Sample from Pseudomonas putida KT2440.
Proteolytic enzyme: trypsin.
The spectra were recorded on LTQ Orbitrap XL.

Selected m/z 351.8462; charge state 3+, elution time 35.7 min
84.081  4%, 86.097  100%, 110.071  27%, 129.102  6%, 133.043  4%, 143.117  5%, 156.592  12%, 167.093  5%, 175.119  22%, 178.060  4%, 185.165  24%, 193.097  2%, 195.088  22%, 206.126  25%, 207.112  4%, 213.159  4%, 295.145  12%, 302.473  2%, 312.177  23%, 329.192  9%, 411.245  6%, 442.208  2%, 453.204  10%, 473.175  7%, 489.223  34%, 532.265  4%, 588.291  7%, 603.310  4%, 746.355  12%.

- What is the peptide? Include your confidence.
  IGHGYDVHR
Est. probability: 0.99
Also possible: none

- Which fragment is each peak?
  86.097: imm(L/I); 110.071: imm(H); 143.117: a2; 156.592: y2^2; 167.093: GH-CO internal; 175.119: y1; 195.088: GH internal; 206.126: y3^2; 295.145: y7^3; 312.177: y2; 411.245: y3; 442.208: y7^2; 473.175: HGYD internal; 746.355: y6